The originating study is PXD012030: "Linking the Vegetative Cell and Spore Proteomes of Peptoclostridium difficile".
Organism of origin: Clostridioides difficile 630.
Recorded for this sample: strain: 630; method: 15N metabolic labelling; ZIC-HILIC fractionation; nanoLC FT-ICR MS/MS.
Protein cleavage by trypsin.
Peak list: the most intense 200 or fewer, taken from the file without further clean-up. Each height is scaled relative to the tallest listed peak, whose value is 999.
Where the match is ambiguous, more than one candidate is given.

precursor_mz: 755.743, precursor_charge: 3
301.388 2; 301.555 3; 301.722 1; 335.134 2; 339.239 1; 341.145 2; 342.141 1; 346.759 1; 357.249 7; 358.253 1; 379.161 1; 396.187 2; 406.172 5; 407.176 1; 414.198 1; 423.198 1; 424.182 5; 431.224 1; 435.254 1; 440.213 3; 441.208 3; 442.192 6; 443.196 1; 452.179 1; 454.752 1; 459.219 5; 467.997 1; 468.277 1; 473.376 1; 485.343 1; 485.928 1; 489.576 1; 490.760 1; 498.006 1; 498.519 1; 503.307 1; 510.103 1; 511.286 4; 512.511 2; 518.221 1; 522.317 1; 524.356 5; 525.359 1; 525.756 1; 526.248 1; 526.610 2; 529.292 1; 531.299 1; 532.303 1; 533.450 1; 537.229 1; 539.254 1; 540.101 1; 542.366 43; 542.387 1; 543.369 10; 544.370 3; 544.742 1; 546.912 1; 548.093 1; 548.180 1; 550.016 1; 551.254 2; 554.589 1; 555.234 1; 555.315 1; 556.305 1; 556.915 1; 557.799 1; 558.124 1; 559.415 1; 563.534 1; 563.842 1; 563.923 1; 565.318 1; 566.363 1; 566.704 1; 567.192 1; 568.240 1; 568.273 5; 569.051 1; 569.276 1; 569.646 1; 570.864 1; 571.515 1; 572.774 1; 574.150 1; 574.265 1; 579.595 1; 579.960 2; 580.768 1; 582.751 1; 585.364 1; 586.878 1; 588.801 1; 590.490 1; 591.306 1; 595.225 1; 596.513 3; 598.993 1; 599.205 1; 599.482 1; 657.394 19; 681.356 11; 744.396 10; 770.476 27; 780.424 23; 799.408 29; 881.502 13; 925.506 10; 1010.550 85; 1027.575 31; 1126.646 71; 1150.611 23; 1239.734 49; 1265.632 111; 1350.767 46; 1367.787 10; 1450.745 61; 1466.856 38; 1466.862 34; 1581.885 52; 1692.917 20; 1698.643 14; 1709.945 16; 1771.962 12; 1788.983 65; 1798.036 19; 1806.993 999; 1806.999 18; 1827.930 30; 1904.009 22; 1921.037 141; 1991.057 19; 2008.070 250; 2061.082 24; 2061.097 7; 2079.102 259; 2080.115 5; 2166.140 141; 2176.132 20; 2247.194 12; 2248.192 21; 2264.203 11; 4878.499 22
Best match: VSASNPQDVQLVQEIDGKPIK
Assignment confidence: confident, 99%
Other candidates: nothing close
Explained intensity: 81%
Backbone bonds with an ion: 17 of 20
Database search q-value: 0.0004
Organism: Clostridioides difficile
Order taken from the database: Q13-E14, P19-K21
Fragment assignments: y(3)-H2O 339.24, int PQD 341.15, y(3) 357.25, y(3) iso1 358.25, a(5) 431.22, int PQDV 440.21, b(5)-H2O 441.21, b(5)-NH3 442.19, b(5)-NH3 iso1 443.20, b(5) 459.22, y(4) 485.34, y(5) 542.37, y(5) iso1 543.37, y(5) iso2 544.37, y(10)-NH3^2 555.32, int PQDVQ 568.27, int PQDVQ iso1 569.28, y(6) 657.39, int PQDVQL 681.36, y(7) 770.48, y(8)-H2O 881.50, y(9)-NH3 1010.55, y(9) 1027.58, y(10) 1126.65, y(11) 1239.73, y(12)-NH3 1350.77, y(12) 1367.79, y(13) 1466.86, y(14) 1581.89, y(15)-NH3 1692.92, y(15) 1709.95, y(16)-H2O 1788.98, y(16) 1806.99, y(17)-NH3 1904.01, y(17) 1921.04, y(18)-NH3 1991.06, y(18) 2008.07, y(19)-H2O 2061.08, y(19) 2079.10, y(19) iso1 2080.12, y(20) 2166.14